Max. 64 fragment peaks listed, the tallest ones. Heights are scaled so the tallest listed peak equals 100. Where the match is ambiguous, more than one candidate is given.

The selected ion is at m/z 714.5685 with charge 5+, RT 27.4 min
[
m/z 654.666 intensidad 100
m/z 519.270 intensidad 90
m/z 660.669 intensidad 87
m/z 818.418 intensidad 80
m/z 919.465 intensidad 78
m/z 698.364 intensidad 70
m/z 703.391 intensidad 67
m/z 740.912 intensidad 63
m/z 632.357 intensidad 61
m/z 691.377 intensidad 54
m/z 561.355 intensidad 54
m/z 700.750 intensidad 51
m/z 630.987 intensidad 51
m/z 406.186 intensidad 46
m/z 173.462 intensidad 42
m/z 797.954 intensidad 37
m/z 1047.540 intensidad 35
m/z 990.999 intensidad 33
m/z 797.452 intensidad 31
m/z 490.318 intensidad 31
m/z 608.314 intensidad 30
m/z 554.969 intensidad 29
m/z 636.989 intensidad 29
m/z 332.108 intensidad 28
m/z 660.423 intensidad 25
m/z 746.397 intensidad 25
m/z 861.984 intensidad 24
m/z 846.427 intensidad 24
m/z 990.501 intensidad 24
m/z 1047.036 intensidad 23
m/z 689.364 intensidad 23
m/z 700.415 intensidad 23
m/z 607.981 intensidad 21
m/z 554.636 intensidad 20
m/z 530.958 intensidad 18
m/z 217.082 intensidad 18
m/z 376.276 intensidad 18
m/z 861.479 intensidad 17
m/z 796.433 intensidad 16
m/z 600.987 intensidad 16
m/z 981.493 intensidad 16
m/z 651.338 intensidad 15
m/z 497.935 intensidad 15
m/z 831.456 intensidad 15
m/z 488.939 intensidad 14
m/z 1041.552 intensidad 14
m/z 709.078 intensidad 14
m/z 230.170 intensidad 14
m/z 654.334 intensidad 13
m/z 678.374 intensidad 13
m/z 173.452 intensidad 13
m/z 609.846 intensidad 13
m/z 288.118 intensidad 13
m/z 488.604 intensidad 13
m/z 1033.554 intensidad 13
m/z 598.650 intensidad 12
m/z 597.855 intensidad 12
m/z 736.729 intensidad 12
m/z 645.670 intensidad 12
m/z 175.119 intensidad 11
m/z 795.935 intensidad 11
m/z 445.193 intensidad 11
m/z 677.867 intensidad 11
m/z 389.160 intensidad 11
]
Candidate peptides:
  (+229.16)-LK(+229.16)ENNHC(+57.02)HVAC(+57.02)SALITDDLTDAIIC(+57.02)AR: 0.99
Chemical formula: C144[13C]8H252N42[15N]2O48S3
Explained intensity: 57%
Cleavages seen: 17 of 26
Protein match: Lysozyme-like protein 1 (LYZL1, Q6UWQ5)
Location: 88-114
Protein's organism: Homo sapiens
Observed mass: 3567.806 Da
Order not shown by the fragments: L1-H6, I15-D18, C25-A26
Peak labels:
* 175.12 = y(1)
* 217.08 = internal TD
* 230.17 = cleaved tag
* 288.12 = internal TDA
* 332.11 = internal TDD
* 389.16 = y(3)-NH3
* 406.19 = y(3)
* 445.19 = internal ITDD
* 497.94 = b(8)³⁺
* 519.27 = y(4)
* 530.96 = b(9)³⁺
* 554.64 = b(10)³⁺
* 554.97 = b(10)³⁺ isotope
* 597.86 = b(6)²⁺
* 607.98 = b(11)³⁺
* 608.31 = b(11)³⁺ isotope
* 632.36 = y(5)
* 636.99 = b(12)³⁺
* 660.67 = b(13)³⁺
* 677.87 = b(7)²⁺
* 678.37 = b(7)²⁺ isotope
* 698.36 = b(14)³⁺
* 703.39 = y(6)
* 746.40 = b(8)²⁺
* 795.94 = b(9)²⁺
* 796.43 = b(9)²⁺ isotope
* 818.42 = y(7)
* 831.46 = b(10)²⁺
* 846.43 = b(18)³⁺
* 919.47 = y(8)
* 981.49 = b(13)-H2O²⁺
* 990.50 = b(13)²⁺
* 991.00 = b(13)²⁺ isotope
* 1047.04 = b(14)²⁺
* 1047.54 = b(14)²⁺ isotope

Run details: The material is from Homo sapiens. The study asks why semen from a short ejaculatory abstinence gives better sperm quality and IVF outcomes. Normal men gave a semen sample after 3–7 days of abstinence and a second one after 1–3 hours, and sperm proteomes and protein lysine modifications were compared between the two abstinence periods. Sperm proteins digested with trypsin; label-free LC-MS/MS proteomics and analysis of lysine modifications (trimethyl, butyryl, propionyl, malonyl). Sample details: material: sperm from semen; clinical group: normal. The digestion used trypsin. Spectra from Orbitrap Fusion, fragmentation method HCD.